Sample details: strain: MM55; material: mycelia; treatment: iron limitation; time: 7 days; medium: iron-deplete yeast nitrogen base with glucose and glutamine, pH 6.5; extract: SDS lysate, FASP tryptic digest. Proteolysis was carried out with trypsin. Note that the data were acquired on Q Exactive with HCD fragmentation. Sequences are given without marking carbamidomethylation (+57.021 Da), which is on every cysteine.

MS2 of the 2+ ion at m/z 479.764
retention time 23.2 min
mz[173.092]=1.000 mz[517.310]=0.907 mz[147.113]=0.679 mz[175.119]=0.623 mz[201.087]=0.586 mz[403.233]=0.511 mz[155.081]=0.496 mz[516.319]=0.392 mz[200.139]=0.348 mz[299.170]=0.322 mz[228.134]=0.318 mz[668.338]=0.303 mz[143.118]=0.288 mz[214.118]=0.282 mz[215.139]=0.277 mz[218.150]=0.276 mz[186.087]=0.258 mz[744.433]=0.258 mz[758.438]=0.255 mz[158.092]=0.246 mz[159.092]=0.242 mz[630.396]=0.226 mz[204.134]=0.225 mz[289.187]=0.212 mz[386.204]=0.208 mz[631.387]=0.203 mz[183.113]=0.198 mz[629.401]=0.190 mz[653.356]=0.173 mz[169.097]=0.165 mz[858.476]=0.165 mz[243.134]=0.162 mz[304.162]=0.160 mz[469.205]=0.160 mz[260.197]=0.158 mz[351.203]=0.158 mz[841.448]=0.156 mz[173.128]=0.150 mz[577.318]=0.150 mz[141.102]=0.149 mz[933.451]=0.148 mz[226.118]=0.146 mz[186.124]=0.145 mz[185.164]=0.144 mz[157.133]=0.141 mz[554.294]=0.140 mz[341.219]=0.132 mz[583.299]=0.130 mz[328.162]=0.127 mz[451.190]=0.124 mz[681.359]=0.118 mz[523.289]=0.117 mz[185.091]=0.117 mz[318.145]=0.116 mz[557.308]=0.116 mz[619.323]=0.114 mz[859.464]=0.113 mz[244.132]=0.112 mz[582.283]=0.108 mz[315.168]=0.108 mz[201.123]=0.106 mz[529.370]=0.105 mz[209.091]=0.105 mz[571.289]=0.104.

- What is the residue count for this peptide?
  9 residues long.

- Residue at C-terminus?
  K, that is, lysine.

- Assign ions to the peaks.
  y1 = 147.113, a2 = 173.092, y2-H2O = 200.139, b2 = 201.087, y2-NH3 = 201.123, y2 = 218.150, y3 = 289.187, internal INA = 299.170, internal LIN = 341.219, y4-NH3 = 386.204, y4 = 403.233, y5 = 516.319, y6 = 629.401, y7 = 758.438

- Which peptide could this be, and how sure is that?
  AEELINAAK
Assignment confidence: 95%

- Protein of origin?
  Small ribosomal subunit protein uS7 domain-containing protein (MMYC01_202286, A0A175W8X0), residues 182 to 190.